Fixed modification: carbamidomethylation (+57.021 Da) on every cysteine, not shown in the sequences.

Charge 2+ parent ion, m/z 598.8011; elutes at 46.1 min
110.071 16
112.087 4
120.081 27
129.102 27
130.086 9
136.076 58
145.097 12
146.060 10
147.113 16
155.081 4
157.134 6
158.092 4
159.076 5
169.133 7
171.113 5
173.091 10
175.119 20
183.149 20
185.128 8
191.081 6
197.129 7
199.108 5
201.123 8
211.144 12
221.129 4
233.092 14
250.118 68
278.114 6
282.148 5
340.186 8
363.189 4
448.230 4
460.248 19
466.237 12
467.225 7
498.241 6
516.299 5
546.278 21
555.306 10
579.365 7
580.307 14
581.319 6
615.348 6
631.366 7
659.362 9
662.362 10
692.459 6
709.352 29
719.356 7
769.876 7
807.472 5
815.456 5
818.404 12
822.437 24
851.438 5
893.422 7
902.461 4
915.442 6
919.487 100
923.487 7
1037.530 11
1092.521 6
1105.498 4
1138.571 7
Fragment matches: 175.119 -> y1 | 467.225 -> y3 | 580.307 -> y4 | 709.352 -> y5 | 822.437 -> y6 | 919.487 -> y7 | 460.248 -> y7 2+ | 278.114 -> b2 | 158.092 -> y1-NH3 | 282.148 -> y4-NH3 2+ | 902.461 -> y7-NH3 | 250.118 -> a2 | 183.149 -> int(PL-CO) | 211.144 -> int(PL) | 340.186 -> int(PLE) | 112.087 -> immonium R-NH3 | 136.076 -> immonium Y
Proposed peptide: NYPLELYER (very strong)
Chemical formula: C55H81N13O17
Mass error: +0.3 ppm
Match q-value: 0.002
Observed mass: 1195.588 Da

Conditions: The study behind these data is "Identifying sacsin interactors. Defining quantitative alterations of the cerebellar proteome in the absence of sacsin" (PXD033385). The study covers Homo sapiens and Mus musculus. Experimental condition: strain: C57BL/6; material: cerebellum; genotype: Sacs knockout; extract: whole tissue lysate (8 M urea); method: Orbitrap Exploris 480. Proteins were digested with trypsin. Fragmentation type: HCD.